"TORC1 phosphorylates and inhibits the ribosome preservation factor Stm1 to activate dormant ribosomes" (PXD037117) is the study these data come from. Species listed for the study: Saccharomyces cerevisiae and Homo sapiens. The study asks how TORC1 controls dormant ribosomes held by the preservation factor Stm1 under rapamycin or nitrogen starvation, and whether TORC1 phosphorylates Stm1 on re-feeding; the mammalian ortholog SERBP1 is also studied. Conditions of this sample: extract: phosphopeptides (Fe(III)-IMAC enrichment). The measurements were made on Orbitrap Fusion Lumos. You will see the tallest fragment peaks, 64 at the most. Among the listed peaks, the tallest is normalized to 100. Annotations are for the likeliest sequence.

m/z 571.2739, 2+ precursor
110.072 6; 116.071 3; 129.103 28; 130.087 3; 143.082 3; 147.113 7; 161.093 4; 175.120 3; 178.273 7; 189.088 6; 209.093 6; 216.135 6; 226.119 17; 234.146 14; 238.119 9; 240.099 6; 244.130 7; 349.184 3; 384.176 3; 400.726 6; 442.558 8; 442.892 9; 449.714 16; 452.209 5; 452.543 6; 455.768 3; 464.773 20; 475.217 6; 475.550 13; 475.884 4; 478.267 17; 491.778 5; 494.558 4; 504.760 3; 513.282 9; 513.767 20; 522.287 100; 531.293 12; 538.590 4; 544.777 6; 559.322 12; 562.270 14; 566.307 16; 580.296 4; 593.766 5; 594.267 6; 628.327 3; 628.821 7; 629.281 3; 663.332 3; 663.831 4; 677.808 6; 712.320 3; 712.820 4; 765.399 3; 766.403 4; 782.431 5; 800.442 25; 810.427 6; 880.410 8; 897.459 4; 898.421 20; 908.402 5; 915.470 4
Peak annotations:
precursor-H3PO4^2+: 522.287
y(1)-H2O: 129.103
y(7)-H3PO4: 800.442
y(8)-H3PO4^2+: 464.773
y(7): 898.421
y(8)^2+: 513.767
b(2)-H2O: 226.119
y(4): 478.267
b(5)-H3PO4: 566.307
y(7)^2+: 449.714
y(2): 234.146
precursor-H2O^2+: 562.270
y(7)-H2O: 880.410
y(1): 147.113
b(2): 244.130
b(7)-H3PO4: 810.427
a(2): 216.135
y(7)-H3PO4^2+: 400.726
b(7): 908.402
b(8)-H3PO4: 897.459
y(8)-H2O^2+: 504.760
y(1)-NH3: 130.087
Top hit: DKPRS[+79.9663]PFSK [99%]
Chemical formula: C47H77N14O17P; Precursor error: +0.3 ppm; Explained intensity: 61%; Backbone bonds with an ion: 5 of 8; Neutral mass: 1140.533 Da